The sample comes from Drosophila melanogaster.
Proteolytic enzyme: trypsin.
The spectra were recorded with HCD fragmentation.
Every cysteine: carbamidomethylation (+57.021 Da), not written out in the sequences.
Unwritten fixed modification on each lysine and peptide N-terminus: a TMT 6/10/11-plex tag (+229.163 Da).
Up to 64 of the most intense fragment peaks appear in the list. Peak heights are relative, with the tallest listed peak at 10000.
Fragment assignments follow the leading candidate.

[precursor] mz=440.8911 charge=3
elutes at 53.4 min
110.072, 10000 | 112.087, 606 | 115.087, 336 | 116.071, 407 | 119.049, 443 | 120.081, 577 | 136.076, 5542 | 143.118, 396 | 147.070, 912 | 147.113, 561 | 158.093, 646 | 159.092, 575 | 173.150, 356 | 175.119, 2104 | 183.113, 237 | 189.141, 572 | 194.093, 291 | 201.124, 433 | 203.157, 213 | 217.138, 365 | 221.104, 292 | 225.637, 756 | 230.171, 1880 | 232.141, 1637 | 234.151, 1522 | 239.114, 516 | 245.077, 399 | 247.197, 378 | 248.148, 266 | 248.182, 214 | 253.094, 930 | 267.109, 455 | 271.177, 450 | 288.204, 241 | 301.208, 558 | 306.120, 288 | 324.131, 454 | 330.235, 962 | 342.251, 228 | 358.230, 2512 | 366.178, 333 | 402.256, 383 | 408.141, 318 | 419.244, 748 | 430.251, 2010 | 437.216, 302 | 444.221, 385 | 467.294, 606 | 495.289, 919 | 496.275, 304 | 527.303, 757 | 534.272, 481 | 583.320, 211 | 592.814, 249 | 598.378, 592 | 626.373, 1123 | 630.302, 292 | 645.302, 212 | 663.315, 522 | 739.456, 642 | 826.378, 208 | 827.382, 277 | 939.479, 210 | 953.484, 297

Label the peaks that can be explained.
immonium H (110.072) | immonium R-NH3 (112.087) | immonium Y (136.076) | y1-NH3 (158.093) | y1 (175.119) | tag ion (230.171) | internal ED (245.077) | b2²⁺ (248.148) | y2-NH3 (271.177) | y2 (288.204) | a1 (330.235) | b1 (358.230) | internal YED (408.141) | y3 (419.244) | a2 (467.294) | b2 (495.289) | y4 (534.272) | y5-H2O (645.302) | y5 (663.315) | y6 (826.378)

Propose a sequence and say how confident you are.
QHYEDMLR (0.99)